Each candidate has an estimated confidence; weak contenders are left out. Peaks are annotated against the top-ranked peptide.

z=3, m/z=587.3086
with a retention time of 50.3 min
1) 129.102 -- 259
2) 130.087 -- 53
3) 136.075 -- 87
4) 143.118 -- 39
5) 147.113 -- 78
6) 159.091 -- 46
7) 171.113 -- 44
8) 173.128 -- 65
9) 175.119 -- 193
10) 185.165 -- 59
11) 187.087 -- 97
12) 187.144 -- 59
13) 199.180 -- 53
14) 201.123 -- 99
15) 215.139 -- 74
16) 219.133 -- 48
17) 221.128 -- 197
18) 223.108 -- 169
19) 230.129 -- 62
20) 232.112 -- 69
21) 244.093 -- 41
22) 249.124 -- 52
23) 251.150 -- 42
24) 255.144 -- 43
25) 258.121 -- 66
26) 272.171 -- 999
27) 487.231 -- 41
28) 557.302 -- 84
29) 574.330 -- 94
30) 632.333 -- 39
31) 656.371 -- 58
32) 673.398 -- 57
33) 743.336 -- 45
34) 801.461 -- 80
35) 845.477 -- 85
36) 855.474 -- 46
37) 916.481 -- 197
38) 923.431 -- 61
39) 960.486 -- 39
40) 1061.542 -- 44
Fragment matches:
mz,ion
175.119,y1 +R
272.171,y2 +P
557.302,y5 +AVD
656.371,y6 +V
249.124,b2 +TF
255.144,y2-NH3
487.231,b8-H2O²⁺
221.128,a2
143.118,VA-CO internal
171.113,VA internal
187.144,TL-CO internal
215.139,TL internal
Peptide matches:
1. TFNKHDFTLVAVDPR - strong
PTMs: none | Theoretical neutral mass: 1758.9053 Da | Error: -0.8 ppm | Matched intensity: 46% | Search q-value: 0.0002 | Protein match: AB hydrolase-1 domain-containing protein (DPMN_170270, A0A9D4IEF1) | Position in protein: 98-112 | Taxon: Dreissena polymorpha | Observed mass: 1758.904 Da | Order taken from the database: T1-F2, N3-L9, A11-D13

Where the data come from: Sample from Dreissena polymorpha. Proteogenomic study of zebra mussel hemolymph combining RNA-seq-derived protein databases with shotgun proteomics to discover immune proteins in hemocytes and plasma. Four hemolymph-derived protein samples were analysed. Enzyme used for proteolysis: trypsin. The measurements were made on Q Exactive.